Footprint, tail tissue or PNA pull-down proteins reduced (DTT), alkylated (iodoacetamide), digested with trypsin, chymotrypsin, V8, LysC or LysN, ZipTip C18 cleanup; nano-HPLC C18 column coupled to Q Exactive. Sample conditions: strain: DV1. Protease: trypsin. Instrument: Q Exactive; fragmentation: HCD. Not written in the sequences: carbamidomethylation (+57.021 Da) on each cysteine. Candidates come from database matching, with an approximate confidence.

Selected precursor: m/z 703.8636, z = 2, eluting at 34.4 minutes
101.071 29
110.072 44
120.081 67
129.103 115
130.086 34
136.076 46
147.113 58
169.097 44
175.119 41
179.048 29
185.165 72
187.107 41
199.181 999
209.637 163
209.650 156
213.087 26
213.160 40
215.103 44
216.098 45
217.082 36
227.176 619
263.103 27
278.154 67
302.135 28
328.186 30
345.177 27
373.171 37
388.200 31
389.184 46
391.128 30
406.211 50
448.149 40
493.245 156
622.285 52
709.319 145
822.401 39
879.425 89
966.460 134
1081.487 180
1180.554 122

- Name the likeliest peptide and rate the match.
  LLVDSGLSESQMK [secure, 99%]

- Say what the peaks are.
  a2	199.181
b2	227.176
y10	1081.487
y4	493.245
y6	709.319
y9	966.460
y11	1180.554
y1-18	129.103
y8	879.425
LV-28 internal	185.165
y2	278.154
y1	147.113
y5	622.285
y3	406.211
y3-17	389.184
SQ internal	216.098
VD internal	215.103
VD-28 internal	187.107
LV internal	213.160
y7	822.401
DSGL internal	373.171
SE internal	217.082
y1-17	130.086
y3-18	388.200
LVD internal	328.186
immonium Q	101.071
VDS internal	302.135
SGLS internal	345.177